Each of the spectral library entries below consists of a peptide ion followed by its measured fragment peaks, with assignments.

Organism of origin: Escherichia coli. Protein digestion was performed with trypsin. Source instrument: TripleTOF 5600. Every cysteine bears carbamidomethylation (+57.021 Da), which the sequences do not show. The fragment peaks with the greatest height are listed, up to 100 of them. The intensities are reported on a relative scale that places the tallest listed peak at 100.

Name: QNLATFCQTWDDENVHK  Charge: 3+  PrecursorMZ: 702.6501
86.095 17 immonium L/I
110.071 21 immonium H
152.056 18
159.091 38 immonium W
198.086 21
225.099 26 b_2-H2O
226.081 38 b_2-NH3
243.105 21 b_2
249.128 18
260.136 18
266.161 51 y_2-H2O
284.170 38 y_2
286.180 17
289.102 21
308.107 28 FC internal
311.176 43
320.165 17
338.184 21 b_3-H2O
339.169 69 b_3-NH3
345.160 21
356.190 43 b_3
383.254 27
390.149 17
409.224 17 b_4-H2O
410.203 30 b_4-NH3
427.227 30 b_4
492.260 24
493.236 17
497.288 34 y_4
510.268 47 b_5-H2O
537.215 26
626.330 23 y_5
627.298 18
639.316 21
640.323 30
657.340 26 b_6-H2O
696.640 51 precursor-H2O³⁺
710.270 22
716.296 38 y_11²⁺
741.345 26 y_6
741.379 26
789.829 34 y_12²⁺
817.369 19 b_7-H2O
838.362 35 y_7-H2O
840.389 22
856.349 21
856.385 100 y_7
875.875 43 y_14²⁺
875.903 17
896.354 13
945.411 17 b_8-H2O
1025.441 14 y_8-NH3
1042.431 47
1042.467 94 y_8
1042.517 21
1046.503 17
1125.495 35 y_9-H2O
1143.470 26
1143.520 77 y_9
1253.520 17
1271.560 38 y_10
1378.523 10
1396.558 13
1431.593 32 y_11
1679.690 43 y_13
Confidence in the match: near certain, 99%

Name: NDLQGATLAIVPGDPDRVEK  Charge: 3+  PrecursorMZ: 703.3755
86.092 19
136.057 19
152.053 12
184.075 10
202.079 14 a_2
217.079 7
230.071 19
230.084 15
312.040 20
325.151 10 b_3-H2O
330.057 10
343.161 48 b_3
369.189 14 PDR internal
396.216 10
408.205 8
414.231 12
471.217 13 b_4
495.290 9
498.344 9
513.308 10 y_4-H2O
525.262 10
566.323 14
586.287 8
626.398 10
637.374 8
683.332 9
725.410 19
735.338 9
743.380 24
743.402 36 y_6
743.427 19
819.465 36
819.951 10
866.438 12 b_9-H2O
867.412 13 b_9-NH3
874.973 12 y_17-NH3²⁺
883.490 32 y_17²⁺
883.968 8
884.442 15 b_9
915.456 8 y_8
940.022 16 y_18²⁺
997.537 12 b_10
1012.466 24
1012.494 29
1012.515 100 y_9
1012.520 22
1012.547 60
1111.572 28 y_10
1111.617 17
1224.679 24 y_11
1224.720 10
1295.731 19
1408.781 7 y_13
1580.894 8 y_15
Confidence in the match: near certain, 99%